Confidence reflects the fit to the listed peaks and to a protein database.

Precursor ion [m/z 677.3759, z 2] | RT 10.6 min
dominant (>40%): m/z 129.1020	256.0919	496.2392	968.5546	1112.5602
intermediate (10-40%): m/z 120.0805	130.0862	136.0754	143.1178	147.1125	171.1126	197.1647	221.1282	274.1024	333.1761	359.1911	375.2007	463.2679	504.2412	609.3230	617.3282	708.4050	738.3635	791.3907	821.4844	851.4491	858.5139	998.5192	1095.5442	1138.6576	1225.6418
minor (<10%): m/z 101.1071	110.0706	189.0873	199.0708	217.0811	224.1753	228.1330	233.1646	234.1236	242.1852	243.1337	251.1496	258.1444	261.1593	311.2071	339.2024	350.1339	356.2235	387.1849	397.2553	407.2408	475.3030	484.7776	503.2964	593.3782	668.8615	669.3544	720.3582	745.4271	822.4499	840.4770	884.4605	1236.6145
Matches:
1) KLNFLEIYGEK [high]
Modifications: none; Formula: C64H100N14O18; Theoretical neutral mass: 1352.7340 Da; Precursor error: +2.4 ppm; Share of listed intensity explained: 60%; Observed mass: 1352.737 Da; Order taken from the database: G9-E10
Annotation: y1 147.1125; y3 333.1761; y4 496.2392; y5 609.3230; y6 738.3635; y7 851.4491; y8 998.5192; y9 1112.5602; y10 1225.6418; b2 242.1852; b4 503.2964; b6 745.4271; b7 858.5139; y1-H2O 129.1020; y1-NH3 130.0862; y2-H2O 258.1444; y6-H2O 720.3582; b2-H2O 224.1753; b3-NH3 339.2024; a1 101.1071; a4 475.3030; p-NH3²⁺ 668.8615; int LN 228.1330; int FL-CO 233.1646; int LE 243.1337; int FL 261.1593; int YGE 350.1339; int LNF 375.2007; int NFLE 504.2412; immonium F 120.0805; immonium Y 136.0754

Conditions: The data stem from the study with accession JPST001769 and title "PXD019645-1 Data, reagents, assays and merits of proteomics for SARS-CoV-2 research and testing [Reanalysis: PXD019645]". Digested with trypsin. Spectra from Orbitrap Fusion Lumos.